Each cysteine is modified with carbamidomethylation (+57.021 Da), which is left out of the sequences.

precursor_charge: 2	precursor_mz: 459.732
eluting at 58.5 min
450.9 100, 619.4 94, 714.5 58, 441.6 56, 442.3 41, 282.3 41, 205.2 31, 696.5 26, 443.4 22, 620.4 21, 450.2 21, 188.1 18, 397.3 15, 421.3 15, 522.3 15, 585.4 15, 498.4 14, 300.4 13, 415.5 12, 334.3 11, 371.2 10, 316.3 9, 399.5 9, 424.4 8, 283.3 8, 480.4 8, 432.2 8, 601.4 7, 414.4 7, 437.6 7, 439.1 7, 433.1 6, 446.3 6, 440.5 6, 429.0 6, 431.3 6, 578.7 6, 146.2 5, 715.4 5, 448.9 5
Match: LSVPTSEW, near certain, 99%
Theoretical neutral mass: 917.4494 Da; Explained intensity: 63%; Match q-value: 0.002; Peptide ends: one end was not made by the enzyme; Stretches of unproven order: L1-V3
Assignments: {"y1": 205.2, "b3-H2O": 282.3, "b3": 300.4, "y2": 334.3, "b4": 397.3, "y3": 421.3, "parent-H2O 2+": 450.9, "b5-H2O": 480.4, "b5": 498.4, "y4": 522.3, "b6": 585.4, "y5-H2O": 601.4, "y5": 619.4, "y5 iso1": 620.4, "b7-H2O": 696.5, "b7": 714.5, "b7 iso1": 715.4}

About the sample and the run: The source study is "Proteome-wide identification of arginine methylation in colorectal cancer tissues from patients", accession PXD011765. Origin (species): Homo sapiens. Sample conditions: material: colon tumour tissue, pooled from 10 patients; clinical group: colorectal cancer stage II and III. Peptides were produced with trypsin as the protease. The measurements used LTQ Orbitrap Velos as the mass spectrometer and CID for fragmentation. Fragment tolerance: 0.5 m/z.